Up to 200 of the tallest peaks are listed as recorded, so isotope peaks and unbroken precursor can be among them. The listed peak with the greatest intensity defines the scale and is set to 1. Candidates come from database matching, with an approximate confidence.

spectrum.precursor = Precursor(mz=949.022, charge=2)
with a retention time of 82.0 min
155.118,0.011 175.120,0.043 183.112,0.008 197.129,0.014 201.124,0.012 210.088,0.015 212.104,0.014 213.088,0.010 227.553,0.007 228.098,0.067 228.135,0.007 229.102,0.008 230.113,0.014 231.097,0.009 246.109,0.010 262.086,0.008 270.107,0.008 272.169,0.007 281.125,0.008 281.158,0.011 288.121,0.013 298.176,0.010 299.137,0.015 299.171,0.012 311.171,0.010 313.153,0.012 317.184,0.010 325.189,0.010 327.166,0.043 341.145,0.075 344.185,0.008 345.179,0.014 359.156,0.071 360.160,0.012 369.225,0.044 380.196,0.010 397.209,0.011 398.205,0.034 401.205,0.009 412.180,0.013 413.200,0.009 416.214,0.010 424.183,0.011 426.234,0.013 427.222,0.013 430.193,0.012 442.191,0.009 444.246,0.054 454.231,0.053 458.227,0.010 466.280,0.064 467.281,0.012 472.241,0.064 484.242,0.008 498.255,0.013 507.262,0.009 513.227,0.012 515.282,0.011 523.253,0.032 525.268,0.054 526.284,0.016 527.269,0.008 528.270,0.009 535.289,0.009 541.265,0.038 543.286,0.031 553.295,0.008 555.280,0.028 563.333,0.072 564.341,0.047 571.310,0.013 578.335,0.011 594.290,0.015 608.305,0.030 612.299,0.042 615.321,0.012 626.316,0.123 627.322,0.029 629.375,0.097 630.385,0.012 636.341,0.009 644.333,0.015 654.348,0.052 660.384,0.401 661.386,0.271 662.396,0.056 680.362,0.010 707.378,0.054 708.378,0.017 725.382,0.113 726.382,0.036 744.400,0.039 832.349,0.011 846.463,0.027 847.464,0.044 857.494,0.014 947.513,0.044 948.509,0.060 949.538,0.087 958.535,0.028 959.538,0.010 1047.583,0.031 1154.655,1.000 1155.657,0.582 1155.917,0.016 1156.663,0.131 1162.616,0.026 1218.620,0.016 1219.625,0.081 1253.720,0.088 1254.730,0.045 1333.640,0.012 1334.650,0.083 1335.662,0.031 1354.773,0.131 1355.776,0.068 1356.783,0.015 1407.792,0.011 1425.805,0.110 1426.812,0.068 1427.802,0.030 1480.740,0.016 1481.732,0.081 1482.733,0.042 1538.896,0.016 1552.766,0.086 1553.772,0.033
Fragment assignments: 175.12 y1 +R; 629.38 y6; 744.40 y7 +D; 857.49 y8 +I; 958.54 y9 +T; 1154.66 y11 +PV; 1253.72 y12 +V; 1354.77 y13 +T; 1425.81 y14 +A; 1538.90 y15 +I; 230.11 b3 +AGT; 359.16 b4 +E; 472.24 b5 +I; 543.29 b6 +A; 644.33 b7 +T; 1407.79 y14-H2O; 212.10 b3-H2O; 341.15 b4-H2O; 454.23 b5-H2O; 525.27 b6-H2O; 626.32 b7-H2O; 725.38 b8-H2O; 444.25 a5; 515.28 a6; 183.11 internal TV-H2O; 197.13 internal VP; 201.12 internal TV; 213.09 internal TE-H2O; 231.10 internal TE; 270.11 internal GTE-H2O; 288.12 internal GTE; 298.18 internal TVP; 344.19 internal TEI; 401.21 internal GTEI; 360.16 b4 M+1; 627.32 b7-H2O M+1; 726.38 b8-H2O M+1; 959.54 y9 M+1; 1155.66 y11 M+1; 1156.66 y11 M+2; 1254.73 y12 M+1; 1355.78 y13 M+1; 1356.78 y13 M+2; 1426.81 y14 M+1
Interpretation: AGTEIATVPVTIDAQGVVR
Assignment confidence: firm
Also possible: -
Source protein: Efflux transporter, RND family, MFP subunit (Pden_2721, A1B5L1)
Observed mass: 1896.029 Da
Order taken from the database: A1-T3, P9-V10, A14-V18
Another precursor seems to contribute: GSTVAFDGDVTWPPPPPR [z=2] - 246.11 b3; 345.18 b4; 369.23 y3; 416.21 b5; 466.28 y4; 563.33 y5; 660.38 y6; 846.46 y7; 947.51 y8

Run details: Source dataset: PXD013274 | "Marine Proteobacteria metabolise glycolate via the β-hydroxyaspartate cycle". Sample source (organism): Paracoccus denitrificans PD1222. The sample: strain: PD1222; material: cells; time: mid-exponential phase; extract: SDS lysate, tryptic peptides (SP3). Cleavage enzyme: trypsin. The mass spectrometer used for acquisition was Q Exactive.